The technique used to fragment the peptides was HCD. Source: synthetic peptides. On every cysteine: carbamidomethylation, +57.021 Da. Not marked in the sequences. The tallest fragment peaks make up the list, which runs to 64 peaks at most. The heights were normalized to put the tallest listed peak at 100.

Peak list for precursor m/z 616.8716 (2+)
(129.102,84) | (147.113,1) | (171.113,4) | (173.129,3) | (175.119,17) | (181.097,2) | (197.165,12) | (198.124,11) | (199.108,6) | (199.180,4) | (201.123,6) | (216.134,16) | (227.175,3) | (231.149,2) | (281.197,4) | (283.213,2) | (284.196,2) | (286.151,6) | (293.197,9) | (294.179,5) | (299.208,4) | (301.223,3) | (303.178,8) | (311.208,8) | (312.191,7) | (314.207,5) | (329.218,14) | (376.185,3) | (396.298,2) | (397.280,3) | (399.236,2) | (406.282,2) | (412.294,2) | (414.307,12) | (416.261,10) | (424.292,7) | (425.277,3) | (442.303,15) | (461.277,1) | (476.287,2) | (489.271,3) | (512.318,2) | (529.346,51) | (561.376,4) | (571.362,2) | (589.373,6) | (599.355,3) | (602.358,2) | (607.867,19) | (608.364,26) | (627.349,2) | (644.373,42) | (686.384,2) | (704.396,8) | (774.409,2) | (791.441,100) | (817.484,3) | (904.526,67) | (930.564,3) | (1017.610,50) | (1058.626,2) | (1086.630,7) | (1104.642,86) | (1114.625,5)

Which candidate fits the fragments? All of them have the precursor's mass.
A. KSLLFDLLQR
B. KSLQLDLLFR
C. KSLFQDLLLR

Which one? A, KSLLFDLLQR. Totals of matched b and y ions: 17 for A, 7 for B and 8 for C.

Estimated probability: 99%
Peak labels: 173.129 int SL-CO; 175.119 y1; 198.124 b2-H2O; 199.108 b2-NH3; 199.180 int LL-CO; 201.123 int SL; 216.134 b2; 227.175 int LL; 286.151 y2-NH3; 301.223 a3; 303.178 y2; 311.208 b3-H2O; 312.191 b3-NH3; 314.207 int SLL; 329.218 b3; 376.185 int LFD; 399.236 y3-NH3; 414.307 a4; 416.261 y3; 424.292 b4-H2O; 425.277 b4-NH3; 442.303 b4; 461.277 int SLLF; 489.271 int LLFD; 512.318 y4-NH3; 529.346 y4; 561.376 a5; 571.362 b5-H2O; 589.373 b5; 607.867 precursor-H2O++; 608.364 precursor-NH3++; 627.349 y5-NH3; 644.373 y5; 686.384 b6-H2O; 704.396 b6; 774.409 y6-NH3; 791.441 y6; 817.484 b7; 904.526 y7; 930.564 b8; 1017.610 y8; 1058.626 b9; 1086.630 y9-H2O; 1104.642 y9